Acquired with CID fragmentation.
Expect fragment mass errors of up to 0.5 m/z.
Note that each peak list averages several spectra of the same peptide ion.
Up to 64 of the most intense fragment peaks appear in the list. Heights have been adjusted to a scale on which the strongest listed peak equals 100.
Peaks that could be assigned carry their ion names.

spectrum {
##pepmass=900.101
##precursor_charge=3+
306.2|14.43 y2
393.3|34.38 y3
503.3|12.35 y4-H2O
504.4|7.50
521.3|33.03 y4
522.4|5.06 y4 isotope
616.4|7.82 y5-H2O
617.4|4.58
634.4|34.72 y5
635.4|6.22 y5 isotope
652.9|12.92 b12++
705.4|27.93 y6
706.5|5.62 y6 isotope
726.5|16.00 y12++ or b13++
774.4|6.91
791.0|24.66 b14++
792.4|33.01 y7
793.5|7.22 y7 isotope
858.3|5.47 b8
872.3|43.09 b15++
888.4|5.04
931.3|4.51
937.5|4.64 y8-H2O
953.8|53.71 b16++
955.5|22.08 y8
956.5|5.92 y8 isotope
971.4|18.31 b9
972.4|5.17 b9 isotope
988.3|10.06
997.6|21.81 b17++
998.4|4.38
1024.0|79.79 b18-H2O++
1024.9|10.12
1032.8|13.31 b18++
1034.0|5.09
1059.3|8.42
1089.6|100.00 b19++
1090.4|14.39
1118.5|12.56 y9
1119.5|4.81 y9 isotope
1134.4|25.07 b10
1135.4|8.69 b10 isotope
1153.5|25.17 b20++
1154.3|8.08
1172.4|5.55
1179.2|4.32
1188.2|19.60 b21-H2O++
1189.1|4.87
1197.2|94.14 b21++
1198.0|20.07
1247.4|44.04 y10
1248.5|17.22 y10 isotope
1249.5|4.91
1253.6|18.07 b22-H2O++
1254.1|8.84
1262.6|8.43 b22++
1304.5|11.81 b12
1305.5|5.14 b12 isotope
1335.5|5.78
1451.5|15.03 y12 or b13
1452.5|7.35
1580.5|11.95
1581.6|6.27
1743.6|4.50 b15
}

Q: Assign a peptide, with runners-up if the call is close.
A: VPSLMDSQLYLGFEYYSAIQSMR - very high

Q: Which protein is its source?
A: Ovotransferrin (P02789), residues 329 to 351.

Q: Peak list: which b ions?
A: b8, b9, b10, b12, b14, b15, b16, b17, b18, b19, b20, b21 and b22.